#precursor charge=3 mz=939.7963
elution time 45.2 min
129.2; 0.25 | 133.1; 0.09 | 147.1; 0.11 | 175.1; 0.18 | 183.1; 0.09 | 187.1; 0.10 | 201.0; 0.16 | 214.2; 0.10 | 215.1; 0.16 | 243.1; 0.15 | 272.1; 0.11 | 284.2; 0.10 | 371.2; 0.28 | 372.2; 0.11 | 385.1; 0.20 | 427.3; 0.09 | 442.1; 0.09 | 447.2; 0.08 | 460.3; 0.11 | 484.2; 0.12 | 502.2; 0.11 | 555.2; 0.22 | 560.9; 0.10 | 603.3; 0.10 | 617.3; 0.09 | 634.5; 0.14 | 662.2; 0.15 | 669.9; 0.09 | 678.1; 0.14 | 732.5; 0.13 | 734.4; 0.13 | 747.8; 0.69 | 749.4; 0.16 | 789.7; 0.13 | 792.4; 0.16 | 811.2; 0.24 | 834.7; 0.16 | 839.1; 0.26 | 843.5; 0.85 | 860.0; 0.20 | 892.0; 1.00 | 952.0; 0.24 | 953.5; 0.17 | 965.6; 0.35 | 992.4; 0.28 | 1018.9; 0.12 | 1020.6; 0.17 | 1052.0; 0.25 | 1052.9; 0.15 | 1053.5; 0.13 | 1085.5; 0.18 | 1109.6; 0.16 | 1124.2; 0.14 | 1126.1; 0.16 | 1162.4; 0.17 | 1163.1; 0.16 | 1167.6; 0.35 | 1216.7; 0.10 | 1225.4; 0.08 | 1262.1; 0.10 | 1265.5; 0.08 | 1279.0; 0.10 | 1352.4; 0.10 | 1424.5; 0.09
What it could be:
1) IEQLFQQ[Deamidated]PHDGVTGVNTGYDDLNKK 40%
2) IEQLFQ[Deamidated]QPHDGVTGVNTGYDDLNKK 35%
3) IEQLFQQPHDGVTGVNTGYDDLNKK isolated at M+1 10%
Measured neutral mass: 2816.367 Da
Fragment annotation, taking the likeliest candidate:
- y(1), 147.1
- a(2), 215.1
- b(2), 243.1
- b(3), 371.2
- y(12)³⁺, 442.1
- b(4), 484.2
- y(4), 502.2
- y(5), 617.3
- y(12)²⁺, 662.2
- y(6), 732.5
- b(13)²⁺, 747.8
- y(18)²⁺, 965.6
- y(9), 1053.5
- y(10) or y(21)²⁺, 1167.6
- y(13), 1424.5

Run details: Proteins were proteolysed with trypsin. For these measurements the instrument was Orbitrap Fusion and fragmentation was done by HCD. Fragment m/z values are accurate only to about 0.5.